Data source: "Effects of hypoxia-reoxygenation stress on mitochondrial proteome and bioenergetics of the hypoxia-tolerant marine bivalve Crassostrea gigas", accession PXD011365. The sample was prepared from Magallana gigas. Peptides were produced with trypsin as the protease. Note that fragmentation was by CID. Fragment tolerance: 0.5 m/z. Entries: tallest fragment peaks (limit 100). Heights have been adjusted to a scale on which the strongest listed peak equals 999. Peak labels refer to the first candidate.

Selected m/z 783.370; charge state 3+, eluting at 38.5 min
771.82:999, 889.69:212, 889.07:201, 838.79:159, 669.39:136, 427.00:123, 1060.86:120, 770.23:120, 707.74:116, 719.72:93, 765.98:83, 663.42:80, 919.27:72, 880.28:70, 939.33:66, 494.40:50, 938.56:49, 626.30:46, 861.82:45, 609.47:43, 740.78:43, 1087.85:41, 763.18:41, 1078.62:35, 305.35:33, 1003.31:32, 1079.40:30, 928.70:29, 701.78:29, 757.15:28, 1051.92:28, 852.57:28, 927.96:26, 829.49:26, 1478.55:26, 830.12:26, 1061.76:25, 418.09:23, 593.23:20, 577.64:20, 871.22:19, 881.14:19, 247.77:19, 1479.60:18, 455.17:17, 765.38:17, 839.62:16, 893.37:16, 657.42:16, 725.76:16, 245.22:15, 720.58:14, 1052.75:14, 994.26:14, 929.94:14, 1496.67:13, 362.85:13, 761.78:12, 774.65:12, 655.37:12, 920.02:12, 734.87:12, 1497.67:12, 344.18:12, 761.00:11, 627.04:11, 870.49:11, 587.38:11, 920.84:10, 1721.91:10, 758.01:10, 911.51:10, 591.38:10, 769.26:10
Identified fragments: 889.07: y14^2 | 838.79: y13^2 | 669.39: y16^3 | 427.00: y6^2 | 1060.86: y17^2 | 770.23: y12^2 | 707.74: y17^3 | 663.42: y16-18^3 or y16-17^3 | 494.40: y3 | 938.56: y15^2 | 626.30: y15^3 | 609.47: y4 | 1087.85: b18^2 | 305.35: y4^2 | 1003.31: y16^2 | 852.57: y6 | 927.96: b16^2 | 829.49: y13-18^2 | 1478.55: b13-18 | 593.23: y14^3 | 1479.60: b13-18 13C | 1496.67: b13 | 1497.67: b13 13C
Putative peptide: EVDEVTHTGQVWDKDDYRR - 0.99
Chemical formula: C100H150N30O36
Calculated mass: 2347.0829 Da
Bond coverage: 10 of 18
Source protein: NADH dehydrogenase [ubiquinone] iron-sulfur protein 6, mitochondrial (CGI_10019857, K1PZ70)
Position in protein: 29-47
Species: Magallana gigas
Measured neutral mass: 2347.088 Da
Order taken from the database: E1-V2, T8-D13, K14-D15, Y17-R18